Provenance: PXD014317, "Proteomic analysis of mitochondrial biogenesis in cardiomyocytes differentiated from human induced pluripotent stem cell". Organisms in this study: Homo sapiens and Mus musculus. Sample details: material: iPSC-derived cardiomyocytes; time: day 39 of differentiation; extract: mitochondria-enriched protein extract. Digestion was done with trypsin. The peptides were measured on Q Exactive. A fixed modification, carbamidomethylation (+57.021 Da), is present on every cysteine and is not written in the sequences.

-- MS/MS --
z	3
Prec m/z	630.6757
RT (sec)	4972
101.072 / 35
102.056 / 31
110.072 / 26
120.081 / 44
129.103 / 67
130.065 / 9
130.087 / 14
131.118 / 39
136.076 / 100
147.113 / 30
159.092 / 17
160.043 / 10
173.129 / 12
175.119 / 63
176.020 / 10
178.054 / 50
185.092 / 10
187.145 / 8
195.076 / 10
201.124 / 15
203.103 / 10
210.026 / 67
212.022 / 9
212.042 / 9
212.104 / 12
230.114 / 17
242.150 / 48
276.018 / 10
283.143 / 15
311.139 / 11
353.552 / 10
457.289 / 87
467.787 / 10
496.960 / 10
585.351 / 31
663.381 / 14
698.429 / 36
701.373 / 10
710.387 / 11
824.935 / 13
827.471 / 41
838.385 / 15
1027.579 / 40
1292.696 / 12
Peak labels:
- 175.119: y1 +R
- 457.289: y4 +PGK
- 585.351: y5 +Q
- 698.429: y6 +L
- 827.471: y7 +E
- 1027.579: y9 +SI
- 710.387: y12++ +QTY
- 824.935: y14++ +TQ
- 242.150: b2 +LQ
- 701.373: y12-H2O++
- 173.129: int. SI-CO
- 201.124: int. SI
- 212.104: int. QT-H2O
- 230.114: int. QT
- 283.143: int. QPG
- 101.072: imm. Q
- 102.056: imm. E
- 136.076: imm. Y
Hits:
1) LQTQQTYSIELQPGKR | 99%
Elemental formula: C82H136N24O27
Intensity explained: 54%
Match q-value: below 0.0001
Source protein: Beta-mannosidase (MANBA, O00462)
Protein positions: 258-273
Precursor neutral mass: 1889.005 Da
Stretches of unproven order: L1-Q2, T3-Q4, Q5-Y7, S8-I9, P13-K15